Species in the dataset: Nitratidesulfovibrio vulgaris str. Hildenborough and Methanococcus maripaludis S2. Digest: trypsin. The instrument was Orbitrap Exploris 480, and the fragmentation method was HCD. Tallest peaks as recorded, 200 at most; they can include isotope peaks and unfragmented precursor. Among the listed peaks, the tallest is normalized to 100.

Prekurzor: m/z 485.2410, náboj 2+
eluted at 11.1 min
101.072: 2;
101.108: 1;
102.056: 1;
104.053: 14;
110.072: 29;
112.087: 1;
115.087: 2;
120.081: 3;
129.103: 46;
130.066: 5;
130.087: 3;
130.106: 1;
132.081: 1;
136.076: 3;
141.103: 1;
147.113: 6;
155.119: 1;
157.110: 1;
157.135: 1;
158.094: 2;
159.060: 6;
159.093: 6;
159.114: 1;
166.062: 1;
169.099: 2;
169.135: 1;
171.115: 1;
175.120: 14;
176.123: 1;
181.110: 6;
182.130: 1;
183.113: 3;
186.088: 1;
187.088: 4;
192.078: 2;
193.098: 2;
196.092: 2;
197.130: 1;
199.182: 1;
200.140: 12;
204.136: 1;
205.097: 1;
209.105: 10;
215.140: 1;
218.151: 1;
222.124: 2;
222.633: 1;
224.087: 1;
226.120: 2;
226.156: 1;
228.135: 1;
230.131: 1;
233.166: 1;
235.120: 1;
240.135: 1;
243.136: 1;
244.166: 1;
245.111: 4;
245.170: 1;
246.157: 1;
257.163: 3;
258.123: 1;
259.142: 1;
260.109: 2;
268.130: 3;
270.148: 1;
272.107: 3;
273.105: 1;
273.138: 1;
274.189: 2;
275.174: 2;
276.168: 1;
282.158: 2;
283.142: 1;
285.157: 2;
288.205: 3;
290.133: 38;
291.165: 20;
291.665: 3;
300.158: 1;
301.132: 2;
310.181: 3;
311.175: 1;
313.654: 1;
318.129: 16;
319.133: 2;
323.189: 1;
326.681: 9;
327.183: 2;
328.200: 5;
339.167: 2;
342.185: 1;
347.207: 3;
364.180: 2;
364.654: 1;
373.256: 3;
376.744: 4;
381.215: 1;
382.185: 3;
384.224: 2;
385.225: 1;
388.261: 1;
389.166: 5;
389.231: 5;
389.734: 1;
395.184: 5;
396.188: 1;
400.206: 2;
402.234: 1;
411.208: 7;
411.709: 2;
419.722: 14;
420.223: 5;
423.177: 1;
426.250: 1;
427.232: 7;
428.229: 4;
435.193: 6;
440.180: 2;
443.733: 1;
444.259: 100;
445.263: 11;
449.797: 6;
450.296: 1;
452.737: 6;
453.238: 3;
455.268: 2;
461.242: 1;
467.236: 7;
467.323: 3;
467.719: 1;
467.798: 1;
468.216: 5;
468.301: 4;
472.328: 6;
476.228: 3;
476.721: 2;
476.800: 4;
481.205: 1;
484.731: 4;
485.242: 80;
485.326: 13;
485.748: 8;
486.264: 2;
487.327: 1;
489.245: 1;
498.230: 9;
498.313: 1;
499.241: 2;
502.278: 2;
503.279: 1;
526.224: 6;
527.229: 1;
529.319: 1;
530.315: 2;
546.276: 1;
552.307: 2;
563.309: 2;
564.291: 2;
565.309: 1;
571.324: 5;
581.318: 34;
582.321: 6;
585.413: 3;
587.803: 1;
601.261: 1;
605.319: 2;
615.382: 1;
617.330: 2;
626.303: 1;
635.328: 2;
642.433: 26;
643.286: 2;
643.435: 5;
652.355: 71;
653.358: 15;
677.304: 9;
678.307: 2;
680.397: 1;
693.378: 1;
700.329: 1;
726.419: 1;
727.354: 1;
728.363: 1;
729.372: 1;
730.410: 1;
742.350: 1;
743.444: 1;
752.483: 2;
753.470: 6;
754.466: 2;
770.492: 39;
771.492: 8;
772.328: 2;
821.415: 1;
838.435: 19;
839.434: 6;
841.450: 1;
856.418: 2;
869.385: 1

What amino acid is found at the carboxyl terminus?
Arginine [R].

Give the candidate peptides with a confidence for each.
MWAHPATR
Estimated probability: 99%

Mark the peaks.
175.120 y1
276.168 y2
347.207 y3
444.259 y4
222.633 y4++
581.318 y5
291.165 y5++
652.355 y6
326.681 y6++
838.435 y7
419.722 y7++
318.129 b2
389.166 b3
526.224 b4
157.110 y1-H2O
158.094 y1-NH3
259.142 y2-NH3
426.250 y4-H2O
427.232 y4-NH3
563.309 y5-H2O
564.291 y5-NH3
282.158 y5-H2O++
635.328 y6-NH3
821.415 y7-NH3
411.208 y7-NH3++
290.133 a2
498.230 a4
485.242 precursor++
141.103 internal-PA-CO
169.099 internal-PA
181.110 internal-AH-CO
209.105 internal-AH
230.131 internal-WA-CO
235.120 internal-HP
258.123 internal-WA
270.148 internal-PAT
395.184 internal-WAH
104.053 imm(M)
110.072 imm(H)
112.087 imm(R-NH3)
159.093 imm(W)
176.123 y1 13C
291.665 y5++ 13C
319.133 b2 13C
327.183 y6++ 13C
396.188 internal-WAH 13C
411.709 y7-NH3++ 13C
420.223 y7++ 13C
445.263 y4 13C
485.748 precursor++ 13C
527.229 b4 13C
582.321 y5 13C
653.358 y6 13C
839.434 y7 13C
Probably co-isolated: AKQGIVVVR (2+, m/z 485.32): b2 200.140, y2 274.189, b3 328.200, y3 373.256, y4 472.328, y5 585.413, y6 642.433, y7 770.492